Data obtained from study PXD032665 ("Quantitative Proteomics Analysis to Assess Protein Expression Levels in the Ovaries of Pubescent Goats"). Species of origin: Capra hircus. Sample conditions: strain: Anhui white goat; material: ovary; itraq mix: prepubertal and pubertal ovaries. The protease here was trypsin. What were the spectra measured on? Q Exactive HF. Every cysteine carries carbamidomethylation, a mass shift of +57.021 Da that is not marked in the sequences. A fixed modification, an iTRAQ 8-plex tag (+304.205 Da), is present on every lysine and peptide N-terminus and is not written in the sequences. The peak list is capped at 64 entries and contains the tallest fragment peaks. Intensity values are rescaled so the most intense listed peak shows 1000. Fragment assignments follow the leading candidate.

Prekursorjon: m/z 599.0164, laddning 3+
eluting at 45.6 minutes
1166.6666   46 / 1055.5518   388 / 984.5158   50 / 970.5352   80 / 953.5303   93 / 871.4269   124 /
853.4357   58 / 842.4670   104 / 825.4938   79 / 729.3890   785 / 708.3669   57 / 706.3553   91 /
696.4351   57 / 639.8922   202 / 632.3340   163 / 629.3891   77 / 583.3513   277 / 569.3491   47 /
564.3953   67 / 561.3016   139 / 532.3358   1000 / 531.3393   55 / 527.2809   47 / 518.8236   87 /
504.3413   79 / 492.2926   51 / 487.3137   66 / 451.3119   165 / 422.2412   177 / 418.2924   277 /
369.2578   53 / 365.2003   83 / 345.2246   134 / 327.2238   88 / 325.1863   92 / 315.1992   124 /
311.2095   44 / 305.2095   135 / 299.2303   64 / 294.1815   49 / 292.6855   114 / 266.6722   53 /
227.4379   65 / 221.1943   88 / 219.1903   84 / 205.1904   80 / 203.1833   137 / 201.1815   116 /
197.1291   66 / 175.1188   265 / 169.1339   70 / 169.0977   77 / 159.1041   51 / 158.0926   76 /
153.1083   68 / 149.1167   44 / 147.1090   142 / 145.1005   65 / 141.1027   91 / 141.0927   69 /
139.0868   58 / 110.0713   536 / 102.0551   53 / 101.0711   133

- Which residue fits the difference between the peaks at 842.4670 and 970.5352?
  Peak-to-peak difference 128.0682; matches glutamine (Q), residue mass 128.0586.

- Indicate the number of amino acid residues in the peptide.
  Peptide length = 14 residues.

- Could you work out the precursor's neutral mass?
  The calculation (m/z − 1.00728) × 3 returns 1794.027 Da.

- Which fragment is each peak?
  175.1188  y1
345.2246  y3
561.3016  y5
632.3340  y6
729.3890  y7
365.2003  y7++
842.4670  y8
970.5352  y9
1166.6666  y11
418.2924  b1
532.3358  b2
629.3891  b3
158.0926  y1-NH3
504.3413  a2
294.1815  internal PPV
325.1863  internal PVQ
422.2412  internal PPVQ
101.0711  immonium Q
102.0551  immonium E

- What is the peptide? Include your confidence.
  {"LNPPVQLPASEGLR": "confident, 99%"}

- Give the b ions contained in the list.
  b1, b2 and b3.

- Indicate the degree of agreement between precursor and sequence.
  The error is -1.8 ppm, given a calculated m/z of 599.0175.